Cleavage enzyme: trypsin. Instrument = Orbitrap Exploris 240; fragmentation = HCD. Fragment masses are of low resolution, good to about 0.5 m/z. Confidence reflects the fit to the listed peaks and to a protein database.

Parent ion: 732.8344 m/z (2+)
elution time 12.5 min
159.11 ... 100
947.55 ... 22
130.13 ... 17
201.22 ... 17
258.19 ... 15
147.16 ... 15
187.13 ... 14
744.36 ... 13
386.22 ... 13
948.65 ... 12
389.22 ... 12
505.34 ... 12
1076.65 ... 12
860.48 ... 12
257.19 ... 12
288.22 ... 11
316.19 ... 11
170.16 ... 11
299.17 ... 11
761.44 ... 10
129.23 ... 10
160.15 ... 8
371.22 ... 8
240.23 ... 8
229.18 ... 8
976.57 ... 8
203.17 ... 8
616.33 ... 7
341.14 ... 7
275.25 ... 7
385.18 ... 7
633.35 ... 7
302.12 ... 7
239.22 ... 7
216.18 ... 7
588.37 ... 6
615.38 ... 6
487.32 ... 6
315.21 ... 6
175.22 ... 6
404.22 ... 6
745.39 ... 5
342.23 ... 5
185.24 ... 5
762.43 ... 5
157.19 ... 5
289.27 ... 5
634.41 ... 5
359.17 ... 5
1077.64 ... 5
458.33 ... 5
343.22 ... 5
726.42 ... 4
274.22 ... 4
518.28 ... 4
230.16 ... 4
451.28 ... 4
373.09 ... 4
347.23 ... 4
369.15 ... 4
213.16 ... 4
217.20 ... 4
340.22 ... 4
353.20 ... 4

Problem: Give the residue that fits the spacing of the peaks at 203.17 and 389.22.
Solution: Delta = 186.05; match: tryptophan (W) (residue mass 186.08).

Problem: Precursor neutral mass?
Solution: 1463.654 Da; that is (m/z − 1.00728) times 2.

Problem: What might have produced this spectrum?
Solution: SDWESVQQTEQK, probability 0.99

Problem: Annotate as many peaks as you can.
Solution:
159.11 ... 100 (imm(W))
947.55 ... 22 (y8)
130.13 ... 17 (y1-NH3)
201.22 ... 17 (?)
258.19 ... 15 (y2-NH3)
147.16 ... 15 (y1)
187.13 ... 14 (?)
744.36 ... 13 (y6-NH3)
386.22 ... 13 (y3-H2O)
948.65 ... 12 (y8 iso1)
389.22 ... 12 (b3)
505.34 ... 12 (y4)
1076.65 ... 12 (y9)
860.48 ... 12 (y7)
257.19 ... 12 (y2-H2O)
288.22 ... 11 (?)
316.19 ... 11 (?)
170.16 ... 11 (?)
299.17 ... 11 (?)
761.44 ... 10 (y6)
129.23 ... 10 (y1-H2O)
160.15 ... 8 (?)
371.22 ... 8 (b3-H2O)
240.23 ... 8 (?)
229.18 ... 8 (?)
976.57 ... 8 (?)
203.17 ... 8 (b2)
616.33 ... 7 (y5-NH3)
341.14 ... 7 (?)
275.25 ... 7 (y2)
385.18 ... 7 (?)
633.35 ... 7 (y5)
302.12 ... 7 (?)
239.22 ... 7 (?)
216.18 ... 7 (?)
588.37 ... 6 (?)
615.38 ... 6 (y5-H2O)
487.32 ... 6 (y4-H2O)
315.21 ... 6 (?)
175.22 ... 6 (a2)
404.22 ... 6 (y3)
745.39 ... 5 (y6-NH3 iso1)
342.23 ... 5 (?)
185.24 ... 5 (b2-H2O)
762.43 ... 5 (y6 iso1)
157.19 ... 5 (?)
289.27 ... 5 (?)
634.41 ... 5 (?)
359.17 ... 5 (?)
1077.64 ... 5 (y9 iso1)
458.33 ... 5 (?)
343.22 ... 5 (?)
726.42 ... 4 (?)
274.22 ... 4 (?)
518.28 ... 4 (b4)
230.16 ... 4 (?)
451.28 ... 4 (?)
373.09 ... 4 (?)
347.23 ... 4 (?)
369.15 ... 4 (?)
213.16 ... 4 (?)
217.20 ... 4 (?)
340.22 ... 4 (?)
353.20 ... 4 (?)

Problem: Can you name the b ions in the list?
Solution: b2, b3 and b4.

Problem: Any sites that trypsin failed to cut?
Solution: Zero missed sites.